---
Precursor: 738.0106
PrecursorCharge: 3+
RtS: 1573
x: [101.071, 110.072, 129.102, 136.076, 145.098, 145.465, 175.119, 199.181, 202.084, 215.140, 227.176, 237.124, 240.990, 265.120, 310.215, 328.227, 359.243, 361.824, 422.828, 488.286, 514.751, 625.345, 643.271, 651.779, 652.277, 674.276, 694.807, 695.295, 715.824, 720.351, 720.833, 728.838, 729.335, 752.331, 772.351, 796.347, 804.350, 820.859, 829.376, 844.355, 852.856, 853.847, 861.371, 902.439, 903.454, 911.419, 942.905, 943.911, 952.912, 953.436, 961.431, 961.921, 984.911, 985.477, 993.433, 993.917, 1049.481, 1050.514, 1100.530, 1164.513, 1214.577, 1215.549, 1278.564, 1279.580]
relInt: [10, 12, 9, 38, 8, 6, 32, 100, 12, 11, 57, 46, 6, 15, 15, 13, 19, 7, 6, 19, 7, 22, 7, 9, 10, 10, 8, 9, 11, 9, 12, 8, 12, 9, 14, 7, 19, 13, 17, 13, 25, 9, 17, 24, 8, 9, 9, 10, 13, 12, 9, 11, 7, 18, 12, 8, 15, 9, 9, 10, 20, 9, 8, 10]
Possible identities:
- ILTYNSNQNDM[Oxidation]YNHEALR (99%)
Elemental formula: C93H142N28O33S | Mass error: +3.8 ppm | Cleavages seen: 12 of 17 | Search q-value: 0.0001 | Organism: Saccharomyces cerevisiae | Measured neutral mass: 2211.010 Da
Peak identities:
101.071 → immonium Q
110.072 → immonium H
136.076 → immonium Y
175.119 → y1+
199.181 → a2+
202.084 → internal NS
215.140 → internal LT
227.176 → b2+
237.124 → internal TY-CO
265.120 → internal TY
310.215 → b3-H2O+
328.227 → b3+
359.243 → y3+
488.286 → y4+
625.345 → y5+
694.807 → y11-H2O++
695.295 → y11-NH3++
752.331 → y12-NH3++
772.351 → y13-CH4SO++
804.350 → y13++
829.376 → y14-CH4SO++
852.856 → y14-NH3++
861.371 → y14++
902.439 → y7+
942.905 → y15++
961.431 → y16-CH4SO++
984.911 → y16-NH3++
993.433 → y16++
1049.481 → y8+
1164.513 → y9+
1278.564 → y10+

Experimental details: The sample analysed here came from Saccharomyces cerevisiae. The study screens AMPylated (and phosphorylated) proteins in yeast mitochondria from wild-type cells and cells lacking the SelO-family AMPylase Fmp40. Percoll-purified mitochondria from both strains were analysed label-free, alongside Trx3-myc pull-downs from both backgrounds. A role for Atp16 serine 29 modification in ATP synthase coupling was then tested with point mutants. Cleavage enzyme: trypsin. The peptide ions were fragmented by HCD.